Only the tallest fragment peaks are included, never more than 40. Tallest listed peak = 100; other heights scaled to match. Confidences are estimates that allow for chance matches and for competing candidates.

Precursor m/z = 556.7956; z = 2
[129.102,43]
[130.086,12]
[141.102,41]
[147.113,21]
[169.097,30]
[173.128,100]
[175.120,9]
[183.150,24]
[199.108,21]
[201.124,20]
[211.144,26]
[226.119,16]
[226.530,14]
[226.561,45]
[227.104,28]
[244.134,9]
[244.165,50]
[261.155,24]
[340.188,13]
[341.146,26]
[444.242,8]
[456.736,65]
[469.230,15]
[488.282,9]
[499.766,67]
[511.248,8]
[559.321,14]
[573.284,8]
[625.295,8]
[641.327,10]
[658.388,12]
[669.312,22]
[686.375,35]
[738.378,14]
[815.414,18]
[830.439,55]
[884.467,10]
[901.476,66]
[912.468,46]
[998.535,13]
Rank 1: TVPELEAEPK - 0.99
Mods: none; Precursor neutral mass: 1111.577 Da; Order not shown by the fragments: T1-V2, A7-E8
Fragment annotation: 129.10 (y_1-H2O) | 130.09 (y_1-NH3) | 147.11 (y_1) | 173.13 (a_2) | 201.12 (b_2) | 244.17 (y_2) | 340.19 (int PEL) | 444.24 (y_4) | 456.74 (y_8++) | 469.23 (int PELE) | 573.28 (y_5) | 669.31 (int PELEAE) | 686.38 (y_6) | 815.41 (y_7) | 912.47 (y_8)
Probable co-eluting peptide: LPAGDVANLNK [z=2] - 211.14 (b_2) | 261.16 (y_2) | 488.28 (y_4) | 559.32 (y_5) | 658.39 (y_6) | 738.38 (b_8) | 830.44 (y_8) | 901.48 (y_9)

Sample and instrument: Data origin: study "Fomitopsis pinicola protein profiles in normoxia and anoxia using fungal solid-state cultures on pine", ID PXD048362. Sample from Fomitopsis pinicola. Peptides were generated by digestion with trypsin. Measured on Orbitrap Exploris 480.